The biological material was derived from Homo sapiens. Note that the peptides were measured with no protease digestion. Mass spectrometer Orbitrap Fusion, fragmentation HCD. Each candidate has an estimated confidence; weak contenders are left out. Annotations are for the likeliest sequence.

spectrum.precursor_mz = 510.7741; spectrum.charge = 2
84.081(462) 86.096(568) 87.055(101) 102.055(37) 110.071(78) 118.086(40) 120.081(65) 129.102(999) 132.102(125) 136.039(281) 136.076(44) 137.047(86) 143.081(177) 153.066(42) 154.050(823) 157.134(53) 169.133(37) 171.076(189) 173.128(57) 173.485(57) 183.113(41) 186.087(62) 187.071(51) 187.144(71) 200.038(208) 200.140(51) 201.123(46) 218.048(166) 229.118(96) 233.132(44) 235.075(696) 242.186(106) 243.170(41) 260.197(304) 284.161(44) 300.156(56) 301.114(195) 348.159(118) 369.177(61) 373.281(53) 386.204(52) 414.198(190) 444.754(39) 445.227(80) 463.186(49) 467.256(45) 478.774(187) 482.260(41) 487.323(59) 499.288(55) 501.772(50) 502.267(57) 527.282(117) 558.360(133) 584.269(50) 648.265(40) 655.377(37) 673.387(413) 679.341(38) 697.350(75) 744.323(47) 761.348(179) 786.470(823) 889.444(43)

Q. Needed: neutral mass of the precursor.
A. Evaluating 2 × (m/z − 1.00728) gives 1019.534 Da.

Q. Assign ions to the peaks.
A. [(132.10, "y1"), (260.20, "y2"), (373.28, "y3"), (487.32, "y4"), (558.36, "y5"), (673.39, "y6"), (786.47, "y7"), (467.26, "y8²⁺"), (235.08, "b2"), (348.16, "b3"), (463.19, "b4"), (648.27, "b6"), (761.35, "b7"), (889.44, "b8"), (445.23, "b8²⁺"), (242.19, "y2-H2O"), (243.17, "y2-NH3"), (655.38, "y6-H2O"), (171.08, "b2-CH4SO"), (284.16, "b3-CH4SO"), (584.27, "b6-CH4SO"), (697.35, "b7-CH4SO"), (744.32, "b7-NH3"), (478.77, "p-CH4SO²⁺"), (501.77, "p-H2O²⁺"), (186.09, "internal AN"), (187.07, "internal DA"), (201.12, "internal ID-CO"), (229.12, "internal ID"), (300.16, "internal IDA"), (301.11, "internal DAN"), (414.20, "internal IDAN"), (84.08, "immonium K-NH3"), (86.10, "immonium L/I"), (87.06, "immonium N")]

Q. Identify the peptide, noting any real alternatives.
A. SM[+15.9949]IDANLKL, 99%